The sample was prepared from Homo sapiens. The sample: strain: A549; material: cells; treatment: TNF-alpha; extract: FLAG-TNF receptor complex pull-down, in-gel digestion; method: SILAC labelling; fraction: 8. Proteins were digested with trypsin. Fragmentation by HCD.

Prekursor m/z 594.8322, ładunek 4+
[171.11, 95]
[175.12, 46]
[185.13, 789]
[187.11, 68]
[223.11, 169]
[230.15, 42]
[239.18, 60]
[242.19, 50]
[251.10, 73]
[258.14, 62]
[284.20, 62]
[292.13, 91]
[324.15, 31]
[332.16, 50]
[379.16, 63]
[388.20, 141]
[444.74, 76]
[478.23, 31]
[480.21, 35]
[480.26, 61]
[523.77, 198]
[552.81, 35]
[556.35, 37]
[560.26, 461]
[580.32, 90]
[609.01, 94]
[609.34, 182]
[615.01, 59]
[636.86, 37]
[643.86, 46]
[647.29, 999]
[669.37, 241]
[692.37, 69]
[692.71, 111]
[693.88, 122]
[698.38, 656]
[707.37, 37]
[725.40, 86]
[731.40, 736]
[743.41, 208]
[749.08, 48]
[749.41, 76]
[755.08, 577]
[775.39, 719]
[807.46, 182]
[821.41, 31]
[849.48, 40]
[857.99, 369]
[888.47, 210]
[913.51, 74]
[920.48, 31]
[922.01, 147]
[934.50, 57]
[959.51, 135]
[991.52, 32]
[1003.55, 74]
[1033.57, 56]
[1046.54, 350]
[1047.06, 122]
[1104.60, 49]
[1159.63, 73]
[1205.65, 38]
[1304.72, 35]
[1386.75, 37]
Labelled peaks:
171.11	internal AV
175.12	y1
185.13	b2
187.11	internal VS
223.11	internal SY-CO
230.15	internal TK
242.19	internal IK
251.10	internal SY
258.14	internal AVS
284.20	b3
292.13	internal YQ
324.15	y5++
379.16	internal SYQ
388.20	y6++
444.74	y7++
478.23	internal VSYQ
480.21	internal SYQT
480.26	y8++
523.77	y9++
552.81	b10++
560.26	y4
580.32	y10++
615.01	y16+++
636.86	y11++
647.29	y5
669.37	y17+++
693.88	y12++
698.38	y18+++
731.40	y19+++
743.41	y13++
755.08	y20+++
775.39	y6
807.46	y14++
849.48	y15-NH3++
857.99	y15++
888.47	y7
913.51	y16-NH3++
922.01	y16++
959.51	y8
1003.55	y17++
1046.54	y9
1047.06	y18++
1104.60	b10
1159.63	y10
1386.75	y12
Best candidate: IAVSYQTKVNLLSAIKSPC[+57.0215]QR
Reliability: very high
Competing matches: none found
PTMs: carbamidomethylation on C19 | Elemental formula: C104H178N30O31S | Precursor mass error: +0.1 ppm | Explained intensity: 88% | Neutral mass: 2375.300 Da